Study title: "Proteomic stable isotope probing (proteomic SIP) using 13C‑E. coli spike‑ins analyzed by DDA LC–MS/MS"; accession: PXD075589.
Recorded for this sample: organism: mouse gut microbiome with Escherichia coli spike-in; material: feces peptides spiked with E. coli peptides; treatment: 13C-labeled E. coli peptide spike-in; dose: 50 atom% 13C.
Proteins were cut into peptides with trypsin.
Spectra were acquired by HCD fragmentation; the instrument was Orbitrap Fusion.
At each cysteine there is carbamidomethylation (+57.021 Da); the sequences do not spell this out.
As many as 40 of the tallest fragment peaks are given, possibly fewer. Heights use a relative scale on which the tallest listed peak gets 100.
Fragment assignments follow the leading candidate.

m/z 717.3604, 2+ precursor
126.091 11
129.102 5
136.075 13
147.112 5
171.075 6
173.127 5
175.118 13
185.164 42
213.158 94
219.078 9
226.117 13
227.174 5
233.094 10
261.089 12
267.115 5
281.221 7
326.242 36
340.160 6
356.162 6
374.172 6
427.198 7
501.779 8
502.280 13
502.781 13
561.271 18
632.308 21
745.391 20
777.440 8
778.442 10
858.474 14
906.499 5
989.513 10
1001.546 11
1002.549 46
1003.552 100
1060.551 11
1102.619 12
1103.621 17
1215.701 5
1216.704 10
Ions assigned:
175.118	y1+ +R
561.271	y6+
632.308	y7+ +A
745.391	y8+ +L
858.474	y9+ +L
989.513	y10+ +M
1060.551	y11+ +A
261.089	b2+ +EM
374.172	b3+ +I
356.162	b3-H2O+
427.198	b4-H2O+
233.094	a2+
Candidates, best first:
1) EMIAMLLAGGQGSR (0.90)
Mods: none
Chemical formula: C59H104N18O19S2
Theoretical neutral mass: 1432.7167 Da
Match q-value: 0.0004